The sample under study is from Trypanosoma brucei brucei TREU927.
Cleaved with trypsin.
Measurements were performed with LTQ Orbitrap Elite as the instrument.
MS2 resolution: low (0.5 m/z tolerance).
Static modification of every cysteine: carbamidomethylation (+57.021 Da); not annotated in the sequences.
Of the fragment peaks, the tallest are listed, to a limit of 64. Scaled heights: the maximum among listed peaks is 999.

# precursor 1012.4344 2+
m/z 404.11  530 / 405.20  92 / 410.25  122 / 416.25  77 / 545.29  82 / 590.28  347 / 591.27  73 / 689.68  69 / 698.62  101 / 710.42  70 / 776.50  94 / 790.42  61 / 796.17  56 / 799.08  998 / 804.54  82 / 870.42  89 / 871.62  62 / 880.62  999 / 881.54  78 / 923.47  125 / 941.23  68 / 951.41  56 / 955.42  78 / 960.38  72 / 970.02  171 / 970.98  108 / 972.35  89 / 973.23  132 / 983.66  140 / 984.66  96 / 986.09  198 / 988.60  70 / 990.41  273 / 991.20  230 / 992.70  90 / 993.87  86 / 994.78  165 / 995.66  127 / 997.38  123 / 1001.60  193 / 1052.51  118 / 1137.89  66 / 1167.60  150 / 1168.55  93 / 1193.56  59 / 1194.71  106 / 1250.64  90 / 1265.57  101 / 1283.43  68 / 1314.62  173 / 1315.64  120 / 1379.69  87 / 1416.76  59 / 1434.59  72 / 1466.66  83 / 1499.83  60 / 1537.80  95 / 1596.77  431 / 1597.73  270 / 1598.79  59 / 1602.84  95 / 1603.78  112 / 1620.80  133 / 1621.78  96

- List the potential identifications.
  1. YTYPNAFDEFWWPCK: very high

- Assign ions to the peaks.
  y3 +PCK at 404.11, y4 +W at 590.28, y5 +W at 776.50, y6 +F at 923.47, y7 +E at 1052.51, y8 +D at 1167.60, y9 +F at 1314.62, y11 +NA at 1499.83, y12 +P at 1596.77, y12++ at 799.08, y13++ +Y at 880.62, b6 at 710.42, b8 +FD at 972.35, b11 +EFW at 1434.59, b12 +W at 1620.80, b3-H2O at 410.25, b8-NH3 at 955.42, b11-H2O at 1416.76, b12-NH3 at 1603.78, y3 isotope at 405.20, y4 isotope at 591.27, y8 isotope at 1168.55, y9 isotope at 1315.64, y12 isotope at 1597.73, b12 isotope at 1621.78

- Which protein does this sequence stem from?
  Uncharacterized protein (Tb08.26A17.130, Q57XF5), residues 103 to 117.

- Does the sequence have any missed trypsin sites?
  No missed cleavages.

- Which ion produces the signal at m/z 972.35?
  m/z 972.35 is due to b8, that is, the first 8 residues (YTYPNAFD), charge 1+.